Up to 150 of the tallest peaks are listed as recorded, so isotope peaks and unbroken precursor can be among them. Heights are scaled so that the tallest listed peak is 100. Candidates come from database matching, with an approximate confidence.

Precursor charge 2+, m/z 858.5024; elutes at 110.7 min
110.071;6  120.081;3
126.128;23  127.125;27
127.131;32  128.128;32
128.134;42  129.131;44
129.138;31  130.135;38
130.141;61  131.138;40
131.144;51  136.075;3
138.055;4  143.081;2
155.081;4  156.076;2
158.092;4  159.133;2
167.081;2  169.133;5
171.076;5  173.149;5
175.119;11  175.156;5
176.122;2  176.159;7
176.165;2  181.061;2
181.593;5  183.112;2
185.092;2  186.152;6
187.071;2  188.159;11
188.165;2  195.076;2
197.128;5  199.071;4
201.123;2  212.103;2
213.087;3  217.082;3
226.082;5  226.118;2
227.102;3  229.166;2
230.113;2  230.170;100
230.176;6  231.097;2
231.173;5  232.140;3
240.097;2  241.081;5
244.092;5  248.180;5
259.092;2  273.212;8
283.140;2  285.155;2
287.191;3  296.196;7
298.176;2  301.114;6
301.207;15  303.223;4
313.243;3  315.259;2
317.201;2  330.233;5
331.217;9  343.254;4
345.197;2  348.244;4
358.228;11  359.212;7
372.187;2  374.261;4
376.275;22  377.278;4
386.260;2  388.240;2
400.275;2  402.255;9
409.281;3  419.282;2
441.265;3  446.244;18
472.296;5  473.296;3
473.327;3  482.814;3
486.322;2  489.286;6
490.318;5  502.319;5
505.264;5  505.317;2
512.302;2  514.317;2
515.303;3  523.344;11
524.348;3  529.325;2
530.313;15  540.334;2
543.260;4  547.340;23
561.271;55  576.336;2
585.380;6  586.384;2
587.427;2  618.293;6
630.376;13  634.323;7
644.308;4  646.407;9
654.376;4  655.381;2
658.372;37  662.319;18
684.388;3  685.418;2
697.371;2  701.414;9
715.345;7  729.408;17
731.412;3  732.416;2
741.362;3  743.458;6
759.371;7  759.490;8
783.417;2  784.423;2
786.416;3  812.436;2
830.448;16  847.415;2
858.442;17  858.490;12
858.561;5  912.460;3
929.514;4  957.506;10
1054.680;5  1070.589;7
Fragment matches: y1 = 376.275; y2 = 490.318; y3 = 547.340; y4 = 646.407; y5 = 759.490; y8 = 1054.680; b1 = 331.217; b2 = 446.244; b3 = 561.271; b4 = 662.319; b5 = 759.371; b7 = 957.506; b8 = 1070.589; y3-H2O = 529.325; y3-NH3 = 530.313; y11-H2O^2 = 684.388; b3-H2O = 543.260; b4-H2O = 644.308; b5-H2O = 741.362; a1 = 303.223; a4 = 634.323; a7 = 929.514; internal PVV = 296.196; internal TPV = 298.176; internal PVVL = 409.281; tag ion = 230.170; reporter = 126.128; reporter = 127.125; reporter = 127.131; reporter = 128.128; reporter = 128.134; reporter = 129.131; reporter = 129.138; reporter = 130.135; reporter = 130.141; reporter = 131.138; reporter = 131.144; tag ion+i = 231.173; y1+i = 377.278
Proposed peptide: (+229.16)-TDDTPVVLVGNK(+229.16)
How sure: firm, 99%
Elemental formula: C70[13C]8H132N16[15N]2O24 | Theoretical neutral mass: 1714.9871 Da | Error: +1.8 ppm | Backbone bonds with an ion: 10 of 11

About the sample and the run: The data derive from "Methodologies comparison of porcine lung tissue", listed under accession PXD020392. Species of origin: Sus scrofa domesticus. Lung proteins extracted by boiling in SDS/NP-40 lysis buffer, BCA and in-gel quantitation, TMT 11-plex labelling, peptide fractionation, Orbitrap LC-MS with MS2, SPS-MS3 or RTS-MS3 acquisition. Proteolytic enzyme: trypsin. Fragmentation: HCD; instrument: Orbitrap Fusion Lumos.